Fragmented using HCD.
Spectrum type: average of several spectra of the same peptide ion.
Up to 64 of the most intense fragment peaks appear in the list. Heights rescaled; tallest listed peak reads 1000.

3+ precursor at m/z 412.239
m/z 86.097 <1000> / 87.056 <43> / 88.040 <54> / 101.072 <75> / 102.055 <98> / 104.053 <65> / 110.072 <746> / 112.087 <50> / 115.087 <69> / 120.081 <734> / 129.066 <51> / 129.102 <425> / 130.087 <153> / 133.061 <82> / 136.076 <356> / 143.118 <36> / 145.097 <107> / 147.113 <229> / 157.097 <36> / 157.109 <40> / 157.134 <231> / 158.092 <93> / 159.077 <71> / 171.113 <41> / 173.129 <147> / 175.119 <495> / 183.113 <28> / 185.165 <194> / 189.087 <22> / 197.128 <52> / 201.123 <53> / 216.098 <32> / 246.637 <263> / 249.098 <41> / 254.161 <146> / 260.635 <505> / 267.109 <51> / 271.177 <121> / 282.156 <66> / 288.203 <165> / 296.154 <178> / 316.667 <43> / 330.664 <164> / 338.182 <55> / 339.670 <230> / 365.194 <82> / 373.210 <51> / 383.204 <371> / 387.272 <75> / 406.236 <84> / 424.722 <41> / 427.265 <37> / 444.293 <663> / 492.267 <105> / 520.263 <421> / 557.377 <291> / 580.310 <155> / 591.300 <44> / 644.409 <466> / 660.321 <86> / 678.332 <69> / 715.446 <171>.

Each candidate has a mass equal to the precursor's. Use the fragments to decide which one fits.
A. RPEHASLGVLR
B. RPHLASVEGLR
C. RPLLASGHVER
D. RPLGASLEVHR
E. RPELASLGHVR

A (RPEHASLGVLR).

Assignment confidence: very high, 99%
Matched peaks:
mz,ion
86.097,imm(L/I)
102.055,imm(E)
110.072,imm(H)
112.087,imm(R-NH3)
129.102,internal GV-CO
143.118,internal LG-CO
157.097,internal GV
157.109,y1-H2O
158.092,y1-NH3
159.077,internal AS
171.113,internal LG
173.129,internal SL-CO
175.119,y1
183.113,internal SL-H2O
201.123,internal SL
249.098,internal EH-H2O
254.161,b2
260.635,b4^2
267.109,internal EH
271.177,y2-NH3
288.203,y2
296.154,b5^2
330.664,b6-H2O^2
339.670,b6^2
365.194,b3-H2O
383.204,b3
387.272,y3
406.236,precursor-H2O^3
424.722,b8^2
427.265,y4-NH3
444.293,y4
492.267,a4
520.263,b4
557.377,y5
591.300,b5
644.409,y6
660.321,b6-H2O
678.332,b6
715.446,y7